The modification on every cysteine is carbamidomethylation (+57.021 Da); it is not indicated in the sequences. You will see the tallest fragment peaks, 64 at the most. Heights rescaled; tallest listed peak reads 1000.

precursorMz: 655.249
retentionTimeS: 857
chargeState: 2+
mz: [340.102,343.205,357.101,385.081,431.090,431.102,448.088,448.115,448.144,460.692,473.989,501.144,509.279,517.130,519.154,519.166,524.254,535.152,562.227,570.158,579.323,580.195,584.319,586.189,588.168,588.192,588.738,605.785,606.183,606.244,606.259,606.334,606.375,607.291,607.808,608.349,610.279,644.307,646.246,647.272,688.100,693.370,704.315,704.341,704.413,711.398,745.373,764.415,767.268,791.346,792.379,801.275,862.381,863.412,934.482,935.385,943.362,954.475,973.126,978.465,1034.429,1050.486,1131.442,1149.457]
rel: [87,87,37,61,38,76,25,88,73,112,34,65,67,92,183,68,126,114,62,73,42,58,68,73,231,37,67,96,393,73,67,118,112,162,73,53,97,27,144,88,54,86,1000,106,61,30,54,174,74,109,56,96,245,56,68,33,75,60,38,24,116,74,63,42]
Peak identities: 343.21 y(3) +PAR; 704.32 y(6) +PPS(ph); 791.35 y(7) +S; 862.38 y(8) +A; 1034.43 y(10) +GD; 1149.46 y(11) +D; 448.12 b(4); 519.15 b(5) +A; 606.18 b(6) +S; 509.28 y(5)-98; 606.33 y(6)-98; 693.37 y(7)-98; 764.42 y(8)-98; 1131.44 y(11)-18; 501.14 b(5)-18; 588.17 b(6)-18; 606.26 p-98(2+); 646.25 p-18(2+)
Sequences that fit:
1. CDGDASPPS(ph)PAR, 99%
Modified residues: phosphorylation on S9
Formula: C48H77N16O23PS
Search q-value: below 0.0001
Species: Homo sapiens
Order not shown by the fragments: G3-D4, P7-S9, P10-R12

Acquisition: The specimen is from Homo sapiens. Experimental condition: strain: HEK293T; material: cell lysate; extract: TiO2 phosphopeptide enrichment. The proteins were cleaved with trypsin.